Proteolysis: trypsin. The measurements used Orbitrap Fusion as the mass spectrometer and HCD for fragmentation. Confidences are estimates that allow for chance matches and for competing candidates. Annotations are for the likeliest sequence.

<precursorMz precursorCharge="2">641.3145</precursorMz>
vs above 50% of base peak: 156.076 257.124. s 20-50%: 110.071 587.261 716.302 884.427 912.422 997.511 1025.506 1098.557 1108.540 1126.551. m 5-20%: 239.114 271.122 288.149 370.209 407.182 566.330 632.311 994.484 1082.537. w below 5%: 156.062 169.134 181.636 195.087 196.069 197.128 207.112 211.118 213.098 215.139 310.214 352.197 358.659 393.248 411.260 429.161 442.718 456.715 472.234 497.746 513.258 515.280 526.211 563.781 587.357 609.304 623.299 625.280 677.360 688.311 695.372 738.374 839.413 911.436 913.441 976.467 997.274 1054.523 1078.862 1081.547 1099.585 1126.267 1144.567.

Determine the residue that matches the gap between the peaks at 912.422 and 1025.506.
The gap is 113.084, which matches leucine or isoleucine (L/I), residue mass 113.084.

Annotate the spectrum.
156.076 -> y1 | 257.124 -> y2 | 912.422 -> b8 | 1025.506 -> b9 | 716.302 -> b6 | 997.511 -> a9 | 1126.551 -> b10 | 110.071 -> H immonium | 587.261 -> b5 | 884.427 -> a8 | 1108.540 -> b10-H2O | 1098.557 -> a10 | 239.114 -> y2-H2O | 271.122 -> b2-NH3 | 407.182 -> b7²⁺ | 632.311 -> precursor-H2O²⁺ | 288.149 -> b2 | 370.209 -> y3 | 994.484 -> y9 | 566.330 -> y5 | 429.161 -> int(PSDE) | 563.781 -> b10²⁺ | 513.258 -> b9²⁺ | 456.715 -> b8²⁺ | 688.311 -> a6 | 497.746 -> y9²⁺ | 625.280 -> int(PSDEPV) | 352.197 -> y3-H2O | 677.360 -> y6-H2O | 526.211 -> int(PSDEP) | 695.372 -> y6 | 169.134 -> int(PV-CO) | 215.139 -> int(LT) | 411.260 -> int(PVLT) | 472.234 -> b4 | 976.467 -> y9-H2O | 310.214 -> int(PVL) | 197.128 -> int(PV)

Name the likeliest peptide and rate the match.
MRPSDEPVLTH (0.99)

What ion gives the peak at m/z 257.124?
Peak at m/z 257.124, assigned y2: the last 2 residues (TH), charge 1+.

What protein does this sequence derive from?
Patellin-3 (PATL3, Q56Z59), residues 447 to 457; number of other genes with the same peptide: 2.

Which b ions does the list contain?
b2, b4, b5, b6, b7, b8, b9 and b10.

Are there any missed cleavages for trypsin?
No, none.